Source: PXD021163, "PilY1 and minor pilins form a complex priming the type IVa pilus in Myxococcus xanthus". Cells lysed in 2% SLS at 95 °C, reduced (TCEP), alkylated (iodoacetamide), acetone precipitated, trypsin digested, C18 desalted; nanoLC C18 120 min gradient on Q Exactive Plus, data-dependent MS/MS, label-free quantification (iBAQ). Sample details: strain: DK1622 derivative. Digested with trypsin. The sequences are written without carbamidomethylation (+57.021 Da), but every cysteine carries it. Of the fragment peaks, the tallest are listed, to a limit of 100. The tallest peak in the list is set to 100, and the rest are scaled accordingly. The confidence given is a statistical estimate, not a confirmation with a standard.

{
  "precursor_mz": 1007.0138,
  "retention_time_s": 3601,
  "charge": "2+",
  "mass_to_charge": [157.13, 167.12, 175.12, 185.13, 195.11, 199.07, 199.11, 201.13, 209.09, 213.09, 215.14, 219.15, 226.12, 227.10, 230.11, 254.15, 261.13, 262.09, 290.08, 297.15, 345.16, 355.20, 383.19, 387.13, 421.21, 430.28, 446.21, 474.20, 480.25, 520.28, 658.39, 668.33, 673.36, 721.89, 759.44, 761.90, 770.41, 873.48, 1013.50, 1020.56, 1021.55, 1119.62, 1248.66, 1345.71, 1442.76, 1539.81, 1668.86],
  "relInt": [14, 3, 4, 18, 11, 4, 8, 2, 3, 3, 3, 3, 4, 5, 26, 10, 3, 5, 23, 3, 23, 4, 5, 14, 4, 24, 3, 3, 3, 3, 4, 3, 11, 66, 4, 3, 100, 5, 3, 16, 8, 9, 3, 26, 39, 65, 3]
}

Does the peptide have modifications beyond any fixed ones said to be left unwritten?
Negative.

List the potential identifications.
AICEPPPEVFNTLDAALR
ID confidence: 99%
Could also be: none in contention

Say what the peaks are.
a2 157.13
b2-H2O 167.12
y1 175.12
b2 185.13
internal PP 195.11
internal EP-CO 199.11
internal EP-H2O 209.09
internal TL 215.14
internal EP 227.10
internal CE-CO 262.09
internal CE 290.08
b3 345.16
internal CEP 387.13
internal EPPP 421.21
y4 430.28
a4 446.21
b4 474.20
internal PPPEV 520.28
y6 658.39
y12++ 673.36
y13++ 721.89
y7 759.44
y14-NH3++ 761.90
y14++ 770.41
y8 873.48
y10 1119.62
y11 1248.66
y12 1345.71
y13 1442.76
y14 1539.81
y15 1668.86

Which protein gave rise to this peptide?
DUF4442 domain-containing protein (MXAN_0867, Q1DDZ5), residues 131 to 148.

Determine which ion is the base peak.
m/z 770.41 is labelled y14++, which refers to the last 14 residues (PPPEVFNTLDAALR), charge 2+.

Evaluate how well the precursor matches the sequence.
That is an error of +4.6 ppm, since the calculated m/z is 1007.0091.

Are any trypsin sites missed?
The peptide contains none.